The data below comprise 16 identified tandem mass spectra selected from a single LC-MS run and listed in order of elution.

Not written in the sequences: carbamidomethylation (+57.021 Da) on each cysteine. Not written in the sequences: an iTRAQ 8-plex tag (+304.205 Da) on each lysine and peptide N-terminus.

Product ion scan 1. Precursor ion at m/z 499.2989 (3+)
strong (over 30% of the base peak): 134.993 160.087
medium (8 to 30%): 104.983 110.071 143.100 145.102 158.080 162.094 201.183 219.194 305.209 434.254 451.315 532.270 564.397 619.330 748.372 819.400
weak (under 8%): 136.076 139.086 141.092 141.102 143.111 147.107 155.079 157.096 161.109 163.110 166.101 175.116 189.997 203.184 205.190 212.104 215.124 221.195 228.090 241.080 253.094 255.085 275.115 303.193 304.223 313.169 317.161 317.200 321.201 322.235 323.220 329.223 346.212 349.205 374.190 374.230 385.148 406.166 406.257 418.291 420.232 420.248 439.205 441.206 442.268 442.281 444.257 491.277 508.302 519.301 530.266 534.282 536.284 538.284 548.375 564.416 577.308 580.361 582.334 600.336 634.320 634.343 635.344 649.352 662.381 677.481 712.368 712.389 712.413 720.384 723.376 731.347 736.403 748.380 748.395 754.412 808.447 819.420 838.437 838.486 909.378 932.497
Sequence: EGQEAILK
Confidence: 0.99
Alternative assignments: none
Mods: only the fixed ones | Chemical formula: C52[13C]14H114N16[15N]2O20 | Intensity explained: 16% | Bond coverage: 7 of 7 | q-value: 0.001 | Source protein: m7GpppX diphosphatase (Dcps, Q9DAR7)
Peak labels: a1 at 406.257 | b1 at 434.254 | y1 at 451.315 | b2 at 491.277 | y2 at 564.397 | b3 at 619.330 | y3 at 677.481 | a4 at 720.384 | b4-NH3 at 731.347 | b4 at 748.380 | b5 at 819.420 | b6 at 932.497

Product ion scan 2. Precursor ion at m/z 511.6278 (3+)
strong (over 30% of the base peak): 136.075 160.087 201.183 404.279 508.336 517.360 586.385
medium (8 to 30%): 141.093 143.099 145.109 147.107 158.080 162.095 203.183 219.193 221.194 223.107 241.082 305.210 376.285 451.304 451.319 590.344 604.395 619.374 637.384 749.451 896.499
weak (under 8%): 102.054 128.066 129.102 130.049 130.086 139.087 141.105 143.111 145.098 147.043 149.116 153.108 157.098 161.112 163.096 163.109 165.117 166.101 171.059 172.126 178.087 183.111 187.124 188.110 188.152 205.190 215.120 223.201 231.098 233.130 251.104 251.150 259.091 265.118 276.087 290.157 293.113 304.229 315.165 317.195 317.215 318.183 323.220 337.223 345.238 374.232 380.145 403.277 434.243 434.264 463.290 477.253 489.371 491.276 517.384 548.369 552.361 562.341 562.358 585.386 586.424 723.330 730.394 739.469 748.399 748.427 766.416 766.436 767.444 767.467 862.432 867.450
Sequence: VISYEEGK
Confidence: 0.99
Alternative assignments: none
Mods: only the fixed ones | Chemical formula: C55[13C]14H113N15[15N]2O21 | Intensity explained: 51% | Bond coverage: 7 of 7 | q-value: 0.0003 | Source protein: GTP-binding protein Rheb (Rheb, Q921J2)
Peak labels: immonium E at 102.054 | immonium Y at 136.075 | internal-SY-CO at 223.107 | internal-EE-CO at 231.098 | internal-EE-H2O at 241.082 | internal-SY at 251.104 | internal-EE at 259.091 | internal-YE-CO at 265.118 | internal-YE at 293.113 | cleaved tag at 305.210 | a1 at 376.285 | internal-SYE at 380.145 | b1 at 404.279 | y1 at 451.319 | a2 at 489.371 | y2 at 508.336 | b2 at 517.360 | b3-H2O at 586.385 | b3 at 604.395 | y3-H2O at 619.374 | y3 at 637.384 | y4-H2O at 748.427 | b4-H2O at 749.451 | y4 at 766.416 | b4 at 767.467 | b5 at 896.499

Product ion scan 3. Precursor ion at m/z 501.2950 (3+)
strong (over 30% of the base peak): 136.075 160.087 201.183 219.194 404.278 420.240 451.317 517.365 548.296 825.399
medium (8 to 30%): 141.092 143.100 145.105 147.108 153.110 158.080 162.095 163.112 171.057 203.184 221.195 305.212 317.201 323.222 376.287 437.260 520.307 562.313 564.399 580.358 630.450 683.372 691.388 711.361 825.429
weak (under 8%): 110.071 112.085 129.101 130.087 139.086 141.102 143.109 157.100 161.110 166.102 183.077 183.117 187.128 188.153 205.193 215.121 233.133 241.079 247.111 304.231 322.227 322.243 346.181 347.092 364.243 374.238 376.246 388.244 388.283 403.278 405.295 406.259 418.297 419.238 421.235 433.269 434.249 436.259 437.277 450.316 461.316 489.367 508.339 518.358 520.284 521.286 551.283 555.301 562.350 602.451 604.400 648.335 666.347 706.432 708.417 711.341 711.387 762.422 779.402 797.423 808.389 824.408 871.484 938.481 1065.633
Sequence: DQYNLLK
Confidence: 0.99
Alternative assignments: none
Mods: only the fixed ones | Chemical formula: C54[13C]14H112N16[15N]2O19 | Intensity explained: 30% | Bond coverage: 6 of 6 | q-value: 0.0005 | Source protein: General vesicular transport factor p115 (Uso1, Q9Z1Z0)
Peak labels: immonium Y at 136.075 | cleaved tag at 305.212 | b1 at 420.240 | y1 at 451.317 | a2 at 520.307 | b2 at 548.296 | y2 at 564.399 | a3 at 683.372 | b3 at 711.361 | b4 at 825.399 | b5 at 938.481 | y6-NH3 at 1065.633

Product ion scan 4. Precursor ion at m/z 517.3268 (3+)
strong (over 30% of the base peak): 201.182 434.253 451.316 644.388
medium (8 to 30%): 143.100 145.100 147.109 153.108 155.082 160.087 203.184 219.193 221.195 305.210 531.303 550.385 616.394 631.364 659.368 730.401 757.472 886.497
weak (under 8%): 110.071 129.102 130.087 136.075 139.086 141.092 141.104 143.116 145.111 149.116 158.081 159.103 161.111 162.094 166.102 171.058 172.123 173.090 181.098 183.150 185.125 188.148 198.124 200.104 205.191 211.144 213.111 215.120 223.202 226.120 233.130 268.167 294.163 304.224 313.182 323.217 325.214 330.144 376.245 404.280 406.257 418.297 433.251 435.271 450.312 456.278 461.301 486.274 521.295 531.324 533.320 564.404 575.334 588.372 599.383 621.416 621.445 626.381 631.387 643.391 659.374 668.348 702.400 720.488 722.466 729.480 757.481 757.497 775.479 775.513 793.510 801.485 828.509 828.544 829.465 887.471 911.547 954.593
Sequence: EPLIATAVK
Confidence: 0.99
Alternative assignments: none
Mods: only the fixed ones | Chemical formula: C57[13C]14H124N16[15N]2O19 | Intensity explained: 50% | Bond coverage: 8 of 8 | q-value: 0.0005 | Source protein: Peroxisomal membrane protein PEX14 (Pex14, Q9R0A0)
Peak labels: internal-AT-H2O at 155.082 | internal-AT at 173.090 | internal-PL-CO at 183.150 | internal-PL at 211.144 | cleaved tag at 305.210 | a1 at 406.257 | b1 at 434.253 | y1 at 451.316 | b2 at 531.303 | y2 at 550.385 | a3 at 616.394 | y3 at 621.416 | b3-H2O at 626.381 | b3 at 644.388 | y4 at 722.466 | a4 at 729.480 | b4 at 757.472 | y5 at 793.510 | b5 at 828.509 | b6-H2O at 911.547

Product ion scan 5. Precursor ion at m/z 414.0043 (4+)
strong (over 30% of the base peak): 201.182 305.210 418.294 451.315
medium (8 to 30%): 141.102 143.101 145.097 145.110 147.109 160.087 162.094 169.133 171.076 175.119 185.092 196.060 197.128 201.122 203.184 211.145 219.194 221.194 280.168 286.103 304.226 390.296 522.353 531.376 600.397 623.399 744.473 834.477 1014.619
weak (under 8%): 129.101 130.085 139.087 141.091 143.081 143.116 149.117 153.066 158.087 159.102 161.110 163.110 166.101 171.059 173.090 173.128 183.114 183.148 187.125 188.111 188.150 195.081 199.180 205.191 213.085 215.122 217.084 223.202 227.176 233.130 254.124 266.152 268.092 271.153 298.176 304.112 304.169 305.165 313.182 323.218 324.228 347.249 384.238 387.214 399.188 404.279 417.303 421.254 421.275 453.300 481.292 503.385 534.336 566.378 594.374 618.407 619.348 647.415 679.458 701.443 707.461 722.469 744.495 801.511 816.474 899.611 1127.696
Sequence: LLSTDPVTAK
Confidence: 0.99
Alternative assignments: none
Mods: only the fixed ones | Chemical formula: C60[13C]14H129N17[15N]2O22 | Intensity explained: 38% | Bond coverage: 8 of 9 | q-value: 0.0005 | Source protein: AP-2 complex subunit beta (Ap2b1, Q9DBG3)
Peak labels: internal-STD-H2O at 286.103 | internal-PVT at 298.176 | internal-STD at 304.112 | cleaved tag at 305.210 | a1 at 390.296 | b1 at 418.294 | y1 at 451.315 | a2 at 503.385 | y2 at 522.353 | b2 at 531.376 | b3-H2O at 600.397 | b3 at 618.407 | y3 at 623.399 | b4-H2O at 701.443 | y4 at 722.469 | y5-H2O at 801.511 | b5-H2O at 816.474 | b5 at 834.477

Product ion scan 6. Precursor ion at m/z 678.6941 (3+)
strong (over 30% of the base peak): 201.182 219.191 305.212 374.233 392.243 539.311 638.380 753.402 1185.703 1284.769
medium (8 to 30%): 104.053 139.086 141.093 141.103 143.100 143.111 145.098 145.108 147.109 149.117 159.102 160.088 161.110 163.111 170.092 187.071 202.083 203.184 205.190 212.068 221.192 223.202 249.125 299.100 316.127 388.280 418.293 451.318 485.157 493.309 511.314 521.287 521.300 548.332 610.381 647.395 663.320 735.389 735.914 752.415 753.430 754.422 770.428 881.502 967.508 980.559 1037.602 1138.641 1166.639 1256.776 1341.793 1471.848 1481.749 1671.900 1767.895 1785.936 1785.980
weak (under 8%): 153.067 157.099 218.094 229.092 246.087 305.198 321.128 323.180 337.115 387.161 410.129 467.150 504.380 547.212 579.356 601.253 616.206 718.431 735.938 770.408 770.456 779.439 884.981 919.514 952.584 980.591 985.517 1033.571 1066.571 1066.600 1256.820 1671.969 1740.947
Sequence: SFVDKVGESNNMV
Confidence: 0.99
Alternative assignments: none
Mods: only the fixed ones | Chemical formula: C74[13C]14H144N22[15N]2O28S | Intensity explained: 36% | Bond coverage: 11 of 12 | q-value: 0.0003 | Source protein: Vesicle transport protein GOT1B (Golt1b, Q9CR60)
Peak labels: immonium M at 104.053 | y2 at 249.125 | cleaved tag at 305.212 | internal-SNN at 316.127 | b1 at 392.243 | a2 at 511.314 | b2-H2O at 521.300 | b2 at 539.311 | y5-NH3 at 547.212 | a3 at 610.381 | b3 at 638.380 | b4-H2O at 735.389 | b8^2 at 735.914 | b4 at 753.402 | b9-H2O^2 at 770.428 | b9^2 at 779.439 | b5 at 1185.703 | a6 at 1256.776 | b6 at 1284.769 | b7 at 1341.793 | b10 at 1671.900

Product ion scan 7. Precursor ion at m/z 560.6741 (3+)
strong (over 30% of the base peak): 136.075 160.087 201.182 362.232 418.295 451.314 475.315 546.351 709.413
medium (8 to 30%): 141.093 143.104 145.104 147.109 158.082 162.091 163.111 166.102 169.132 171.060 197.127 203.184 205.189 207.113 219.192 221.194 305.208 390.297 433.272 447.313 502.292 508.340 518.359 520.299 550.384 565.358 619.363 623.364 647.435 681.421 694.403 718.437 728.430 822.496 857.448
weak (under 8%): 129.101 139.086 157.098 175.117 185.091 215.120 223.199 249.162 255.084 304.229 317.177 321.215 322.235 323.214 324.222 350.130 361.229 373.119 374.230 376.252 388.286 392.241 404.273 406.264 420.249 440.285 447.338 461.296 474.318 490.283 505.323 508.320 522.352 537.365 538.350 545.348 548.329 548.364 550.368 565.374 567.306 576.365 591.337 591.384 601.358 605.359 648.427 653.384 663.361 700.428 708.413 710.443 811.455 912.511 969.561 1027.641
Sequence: QSVVPVIMAK
Confidence: 0.90
Alternative assignments: none
Mods: only the fixed ones | Chemical formula: C62[13C]14H134N18[15N]2O19S | Intensity explained: 13% | Bond coverage: 7 of 9 | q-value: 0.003 | Source protein: ESF1 homolog (Esf1, Q3V1V3)
Peak labels: cleaved tag at 305.208 | b1 at 433.272 | y1 at 451.314 | b2-H2O at 502.292 | y2-NH3 at 505.323 | b2 at 520.299 | y2 at 522.352 | a3 at 591.384 | b3-H2O at 601.358 | b3 at 619.363 | y3 at 653.384 | b4-H2O at 700.428 | b4 at 718.437 | b7 at 1027.641

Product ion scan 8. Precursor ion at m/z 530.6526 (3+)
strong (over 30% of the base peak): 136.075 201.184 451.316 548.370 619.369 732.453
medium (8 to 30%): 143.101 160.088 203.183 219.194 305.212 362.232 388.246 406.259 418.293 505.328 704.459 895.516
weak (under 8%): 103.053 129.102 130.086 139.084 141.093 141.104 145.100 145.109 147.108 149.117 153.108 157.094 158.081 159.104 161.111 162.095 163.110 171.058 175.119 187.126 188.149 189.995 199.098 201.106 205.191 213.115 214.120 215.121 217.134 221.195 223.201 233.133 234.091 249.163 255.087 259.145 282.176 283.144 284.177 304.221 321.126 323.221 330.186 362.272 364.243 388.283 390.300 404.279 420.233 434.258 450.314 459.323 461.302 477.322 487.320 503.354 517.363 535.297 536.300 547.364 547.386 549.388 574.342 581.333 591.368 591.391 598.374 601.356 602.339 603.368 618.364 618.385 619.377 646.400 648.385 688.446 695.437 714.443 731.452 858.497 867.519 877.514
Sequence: TVNIYFPK
Confidence: 0.99
Alternative assignments: none
Mods: only the fixed ones | Chemical formula: C62[13C]14H120N16[15N]2O18 | Intensity explained: 51% | Bond coverage: 7 of 7 | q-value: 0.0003 | Source protein: Phospholipase A-2-activating protein (Plaa, P27612)
Peak labels: immonium Y at 136.075 | internal-VN at 214.120 | cleaved tag at 305.212 | b1 at 406.259 | y1 at 451.316 | b2-H2O at 487.320 | b2 at 505.328 | y2 at 548.370 | b3-H2O at 601.356 | b3-NH3 at 602.339 | b3 at 619.369 | y3 at 695.437 | a4 at 704.459 | b4-H2O at 714.443 | b4 at 732.453 | y4 at 858.497 | a5 at 867.519 | b5 at 895.516

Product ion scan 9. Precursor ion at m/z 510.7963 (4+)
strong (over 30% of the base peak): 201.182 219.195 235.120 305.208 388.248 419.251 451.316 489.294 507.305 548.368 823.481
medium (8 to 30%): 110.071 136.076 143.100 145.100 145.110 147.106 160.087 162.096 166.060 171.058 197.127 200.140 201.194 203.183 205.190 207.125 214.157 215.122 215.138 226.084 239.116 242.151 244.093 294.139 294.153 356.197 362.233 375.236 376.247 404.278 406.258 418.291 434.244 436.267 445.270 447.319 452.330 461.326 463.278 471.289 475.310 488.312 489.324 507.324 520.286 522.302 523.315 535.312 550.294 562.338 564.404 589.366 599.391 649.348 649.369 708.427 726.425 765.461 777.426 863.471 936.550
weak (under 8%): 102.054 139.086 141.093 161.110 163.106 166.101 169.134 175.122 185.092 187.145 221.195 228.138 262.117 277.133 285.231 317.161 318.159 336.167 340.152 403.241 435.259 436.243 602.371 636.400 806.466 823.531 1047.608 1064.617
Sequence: TTIENIQLPHTLLSR
Confidence: 0.99
Alternative assignments: none
Mods: only the fixed ones | Chemical formula: C83[13C]7H154N25[15N]O27 | Intensity explained: 26% | Bond coverage: 11 of 14 | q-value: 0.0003 | Source protein: DNA replication licensing factor MCM4 (Mcm4, P49717)
Peak labels: immonium E at 102.054 | immonium H at 110.071 | y1 at 175.122 | internal-PHT at 336.167 | y3 at 375.236 | y7-H2O^2 at 403.241 | b1 at 406.258 | y4-NH3 at 471.289 | y4 at 488.312 | b2-H2O at 489.294 | b2 at 507.305 | y5 at 589.366 | b3-H2O at 602.371 | internal-PHTLLS at 649.369 | y6-H2O at 708.427 | y6 at 726.425 | y7-NH3 at 806.466 | y7 at 823.481 | b5 at 863.471 | y8 at 936.550 | y9-NH3 at 1047.608 | y9 at 1064.617

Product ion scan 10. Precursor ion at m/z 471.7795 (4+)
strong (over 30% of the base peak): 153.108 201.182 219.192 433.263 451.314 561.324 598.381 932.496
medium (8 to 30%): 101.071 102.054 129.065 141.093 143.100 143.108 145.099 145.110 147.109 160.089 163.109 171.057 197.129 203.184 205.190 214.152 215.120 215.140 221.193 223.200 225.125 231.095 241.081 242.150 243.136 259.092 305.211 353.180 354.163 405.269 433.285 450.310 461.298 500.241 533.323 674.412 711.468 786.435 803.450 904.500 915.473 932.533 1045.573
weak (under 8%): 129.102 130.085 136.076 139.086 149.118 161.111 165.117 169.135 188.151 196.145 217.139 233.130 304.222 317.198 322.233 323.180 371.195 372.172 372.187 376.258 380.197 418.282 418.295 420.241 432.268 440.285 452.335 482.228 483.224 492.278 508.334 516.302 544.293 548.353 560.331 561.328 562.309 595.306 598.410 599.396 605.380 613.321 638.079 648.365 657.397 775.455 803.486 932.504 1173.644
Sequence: QQLEELQLFK
Confidence: 0.99
Alternative assignments: none
Mods: only the fixed ones | Chemical formula: C72[13C]14H142N20[15N]2O24 | Intensity explained: 37% | Bond coverage: 9 of 9 | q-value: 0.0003 | Source protein: Pseudouridylate synthase 7 homolog (Pus7, Q91VU7)
Peak labels: immonium Q at 101.071 | immonium E at 102.054 | cleaved tag at 305.211 | internal-LEE-H2O at 354.163 | internal-LEE at 372.172 | a1 at 405.269 | b1 at 433.263 | y1 at 451.314 | a2 at 533.323 | b2-NH3 at 544.293 | b2 at 561.328 | y2 at 598.381 | b3-NH3 at 657.397 | b3 at 674.412 | y3 at 711.468 | a4 at 775.455 | b4-NH3 at 786.435 | b4 at 803.450 | a5 at 904.500 | b5-NH3 at 915.473 | b5 at 932.496 | b6 at 1045.573 | b7 at 1173.644

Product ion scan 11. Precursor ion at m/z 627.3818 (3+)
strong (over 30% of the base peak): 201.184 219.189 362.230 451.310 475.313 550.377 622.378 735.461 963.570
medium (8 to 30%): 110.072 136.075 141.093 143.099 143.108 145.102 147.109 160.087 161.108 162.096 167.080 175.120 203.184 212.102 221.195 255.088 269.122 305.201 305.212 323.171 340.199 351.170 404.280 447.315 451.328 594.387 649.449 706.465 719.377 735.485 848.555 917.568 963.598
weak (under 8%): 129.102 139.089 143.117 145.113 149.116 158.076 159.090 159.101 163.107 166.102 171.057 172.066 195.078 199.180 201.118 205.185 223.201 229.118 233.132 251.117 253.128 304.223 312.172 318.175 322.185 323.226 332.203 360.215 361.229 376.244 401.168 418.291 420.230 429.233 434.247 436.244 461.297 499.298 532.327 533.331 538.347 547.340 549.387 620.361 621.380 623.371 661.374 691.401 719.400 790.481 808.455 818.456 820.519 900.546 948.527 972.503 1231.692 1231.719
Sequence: GLFIIDPNGVVK
Confidence: 0.99
Alternative assignments: none
Mods: only the fixed ones | Chemical formula: C74[13C]14H146N20[15N]2O22 | Intensity explained: 45% | Bond coverage: 11 of 11 | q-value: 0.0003
Peak labels: internal-PN at 212.102 | internal-PNG at 269.122 | b1 at 362.230 | a2 at 447.315 | y1 at 451.310 | b2 at 475.313 | y2 at 550.377 | a3 at 594.387 | precursor-H2O^3 at 621.380 | b3 at 622.378 | y3 at 649.449 | y4 at 706.465 | b4 at 735.461 | y5 at 820.519 | b5 at 848.555 | y6-NH3 at 900.546 | y6 at 917.568 | b6 at 963.570 | b9 at 1231.692

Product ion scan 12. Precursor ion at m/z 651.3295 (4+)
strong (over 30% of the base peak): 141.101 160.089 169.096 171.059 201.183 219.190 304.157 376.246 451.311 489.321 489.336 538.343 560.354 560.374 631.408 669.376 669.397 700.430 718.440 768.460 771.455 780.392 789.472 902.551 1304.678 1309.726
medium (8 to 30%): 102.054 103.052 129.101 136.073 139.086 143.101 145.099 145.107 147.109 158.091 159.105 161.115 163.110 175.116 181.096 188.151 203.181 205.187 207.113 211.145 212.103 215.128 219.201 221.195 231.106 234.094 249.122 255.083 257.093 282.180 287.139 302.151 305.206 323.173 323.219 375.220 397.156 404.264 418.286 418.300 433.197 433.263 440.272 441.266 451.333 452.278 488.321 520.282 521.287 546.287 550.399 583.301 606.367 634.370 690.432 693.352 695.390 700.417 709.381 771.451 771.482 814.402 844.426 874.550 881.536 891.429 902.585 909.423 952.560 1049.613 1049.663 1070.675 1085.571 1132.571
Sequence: QLPFRGDEGIFEESFIEER
Confidence: 0.90
Alternative assignments: none
Mods: only the fixed ones | Chemical formula: C110[13C]7H176N29[15N]O37 | Intensity explained: 13% | Bond coverage: 10 of 18 | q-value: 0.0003 | Source protein: Sorting nexin 12 (Snx12, Q3V2H3)
Peak labels: immonium E at 102.054 | y1-NH3 at 158.091 | y1 at 175.116 | y2-NH3 at 287.139 | y2 at 304.157 | y3 at 433.197 | b1 at 433.263 | y4 at 546.287 | y5 at 693.352 | b10^2 at 709.381 | y6 at 780.392 | y7-H2O at 891.429 | y7 at 909.423 | b16^2 at 1085.571 | b9 at 1304.678

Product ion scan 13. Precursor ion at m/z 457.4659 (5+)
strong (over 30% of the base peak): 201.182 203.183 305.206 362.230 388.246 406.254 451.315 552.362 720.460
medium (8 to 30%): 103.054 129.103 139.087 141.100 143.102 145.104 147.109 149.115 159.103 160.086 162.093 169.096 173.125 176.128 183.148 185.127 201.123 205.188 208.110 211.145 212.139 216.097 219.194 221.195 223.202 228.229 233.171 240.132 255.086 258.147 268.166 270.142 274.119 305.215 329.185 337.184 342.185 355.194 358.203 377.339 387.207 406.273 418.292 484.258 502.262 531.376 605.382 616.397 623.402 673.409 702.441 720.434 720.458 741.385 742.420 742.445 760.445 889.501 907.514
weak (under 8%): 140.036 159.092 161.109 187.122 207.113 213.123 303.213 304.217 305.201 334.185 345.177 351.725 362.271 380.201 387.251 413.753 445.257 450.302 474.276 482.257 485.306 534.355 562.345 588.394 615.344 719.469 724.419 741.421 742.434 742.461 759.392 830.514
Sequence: TPIGSFLGSLASQPATK
Confidence: 0.99
Alternative assignments: none
Mods: only the fixed ones | Chemical formula: C89[13C]14H171N25[15N]2O30 | Intensity explained: 28% | Bond coverage: 9 of 16 | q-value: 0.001 | Source protein: Acetyl-CoA acetyltransferase, mitochondrial (Acat1, Q8QZT1)
Peak labels: internal-PIG at 268.166 | internal-PAT at 270.142 | y4-H2O^2 at 351.725 | internal-PIGS at 355.194 | b1 at 406.254 | y1 at 451.315 | b2-H2O at 485.306 | internal-PIGSF at 502.262 | y2-H2O at 534.355 | y2 at 552.362 | a3 at 588.394 | y3-H2O at 605.382 | internal-PIGSFL at 615.344 | b3 at 616.397 | y3 at 623.402 | b4 at 673.409 | y4-H2O at 702.441 | y4 at 720.458 | b5-H2O at 742.445 | b5 at 760.445 | y5-H2O at 830.514 | b6-H2O at 889.501 | b6 at 907.514

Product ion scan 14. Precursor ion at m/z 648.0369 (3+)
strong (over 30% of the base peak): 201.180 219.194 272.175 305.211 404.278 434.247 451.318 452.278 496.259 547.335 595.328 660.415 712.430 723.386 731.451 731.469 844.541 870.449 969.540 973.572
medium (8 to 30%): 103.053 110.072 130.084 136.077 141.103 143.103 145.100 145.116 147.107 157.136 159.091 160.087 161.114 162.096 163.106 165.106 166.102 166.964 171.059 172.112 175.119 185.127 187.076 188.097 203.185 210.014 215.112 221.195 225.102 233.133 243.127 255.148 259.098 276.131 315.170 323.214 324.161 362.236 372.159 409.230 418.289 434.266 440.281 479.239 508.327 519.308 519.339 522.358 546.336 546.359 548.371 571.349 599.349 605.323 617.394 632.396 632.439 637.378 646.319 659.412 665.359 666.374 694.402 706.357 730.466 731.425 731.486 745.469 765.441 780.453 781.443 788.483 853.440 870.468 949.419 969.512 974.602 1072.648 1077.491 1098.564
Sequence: ELLALEVFQVSHPR
Confidence: 0.99
Alternative assignments: none
Mods: only the fixed ones | Chemical formula: C82[13C]7H144N23[15N]O24 | Intensity explained: 38% | Bond coverage: 13 of 13 | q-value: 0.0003 | Source protein: Maleylacetoacetate isomerase (Gstz1, Q9WVL0)
Peak labels: immonium H at 110.072 | y1 at 175.119 | y2-NH3 at 255.148 | y2 at 272.175 | cleaved tag at 305.211 | y3 at 409.230 | b1 at 434.247 | y4-NH3 at 479.239 | y4 at 496.259 | a2 at 519.339 | b2 at 547.335 | y5 at 595.328 | a3 at 632.439 | b3 at 660.415 | y6-NH3 at 706.357 | y6 at 723.386 | b4 at 731.469 | b5 at 844.541 | y7-NH3 at 853.440 | y7 at 870.449 | y8 at 969.540 | b6 at 973.572 | b7 at 1072.648 | y9 at 1098.564

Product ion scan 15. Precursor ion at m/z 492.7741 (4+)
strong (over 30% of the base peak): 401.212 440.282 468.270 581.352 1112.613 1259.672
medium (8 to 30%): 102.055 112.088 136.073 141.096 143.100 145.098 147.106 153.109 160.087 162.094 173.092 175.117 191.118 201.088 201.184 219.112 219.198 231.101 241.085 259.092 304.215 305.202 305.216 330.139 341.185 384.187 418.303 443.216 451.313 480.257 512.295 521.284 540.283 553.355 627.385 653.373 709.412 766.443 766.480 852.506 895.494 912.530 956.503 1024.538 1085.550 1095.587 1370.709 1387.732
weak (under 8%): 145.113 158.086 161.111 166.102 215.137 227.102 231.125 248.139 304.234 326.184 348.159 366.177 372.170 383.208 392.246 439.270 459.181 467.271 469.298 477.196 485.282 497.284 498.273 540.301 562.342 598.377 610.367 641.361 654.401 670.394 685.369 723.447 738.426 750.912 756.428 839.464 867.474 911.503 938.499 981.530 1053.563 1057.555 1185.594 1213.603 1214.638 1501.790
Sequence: YLQFAEELIRPER
Confidence: 0.99
Alternative assignments: none
Mods: only the fixed ones | Chemical formula: C83[13C]7H142N23[15N]O25 | Intensity explained: 56% | Bond coverage: 10 of 12 | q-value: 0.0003 | Source protein: DNA replication licensing factor MCM6 (Mcm6, P97311)
Peak labels: immonium E at 102.055 | immonium R-NH3 at 112.088 | immonium Y at 136.073 | internal-AE-CO at 173.092 | y1 at 175.117 | internal-FA-CO at 191.118 | internal-AE at 201.088 | internal-FA at 219.112 | internal-PE at 227.102 | internal-EE at 259.092 | y3-H2O at 383.208 | y3-NH3 at 384.187 | y6^2 at 392.246 | y3 at 401.212 | a1 at 440.282 | b1 at 468.270 | internal-FAEE at 477.196 | y8^2 at 521.284 | y4-NH3 at 540.283 | a2 at 553.355 | b2 at 581.352 | y5-NH3 at 653.373 | y5 at 670.394 | y11-H2O^2 at 685.369 | b3 at 709.412 | y12^2 at 750.912 | y6-NH3 at 766.443 | b4-NH3 at 839.464 | y7-NH3 at 895.494 | y7 at 912.530 | y8-NH3 at 1024.538 | y9-NH3 at 1095.587 | y9 at 1112.613 | b7 at 1185.594 | y10 at 1259.672 | y11-NH3 at 1370.709 | y11 at 1387.732

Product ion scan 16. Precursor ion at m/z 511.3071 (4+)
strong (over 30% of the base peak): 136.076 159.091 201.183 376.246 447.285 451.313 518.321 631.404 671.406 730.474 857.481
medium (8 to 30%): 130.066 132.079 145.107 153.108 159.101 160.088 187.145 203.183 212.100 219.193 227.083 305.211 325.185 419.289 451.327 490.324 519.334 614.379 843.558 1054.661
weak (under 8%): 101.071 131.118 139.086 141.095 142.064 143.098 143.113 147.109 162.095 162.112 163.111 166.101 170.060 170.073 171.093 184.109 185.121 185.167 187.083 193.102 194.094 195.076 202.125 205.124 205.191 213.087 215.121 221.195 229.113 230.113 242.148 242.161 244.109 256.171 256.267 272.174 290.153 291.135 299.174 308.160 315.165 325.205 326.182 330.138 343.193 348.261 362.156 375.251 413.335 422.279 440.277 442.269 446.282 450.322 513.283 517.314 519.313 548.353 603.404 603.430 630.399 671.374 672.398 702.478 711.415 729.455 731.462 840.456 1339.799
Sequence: AAALVLQTIWGYK
Confidence: 0.99
Alternative assignments: none
Mods: only the fixed ones | Chemical formula: C83[13C]14H156N22[15N]2O23 | Intensity explained: 56% | Bond coverage: 10 of 12 | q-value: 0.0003 | Source protein: Catenin delta-1 (Ctnnd1, P30999)
Peak labels: immonium Q at 101.071 | immonium Y at 136.076 | immonium W at 159.091 | internal-QT-H2O at 212.100 | internal-QT at 230.113 | internal-LQ at 242.148 | internal-WG at 244.109 | cleaved tag at 305.211 | b1 at 376.246 | a2 at 419.289 | b2 at 447.285 | y1 at 451.313 | a3 at 490.324 | b3 at 518.321 | y2 at 614.379 | b4 at 631.404 | y3 at 671.406 | a5 at 702.478 | b5 at 730.474 | y4-NH3 at 840.456 | b6 at 843.558 | y4 at 857.481 | b8-H2O at 1054.661

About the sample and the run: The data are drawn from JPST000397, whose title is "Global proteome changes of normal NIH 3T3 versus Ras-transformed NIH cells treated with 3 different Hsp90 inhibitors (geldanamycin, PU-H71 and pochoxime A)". Taxonomy: Mus musculus. Sample conditions: material: cultured fibroblast cells; time: 24 h treatment; medium: DMEM with 10% fetal bovine serum; mixed in run: normal NIH-3T3 and Ras-transformed NIH-3T3 cells treated with vehicle (DMSO), geldanamycin, PU-H71 or pochoxime A. Digestion was done with trypsin. Instrument = TripleTOF 5600.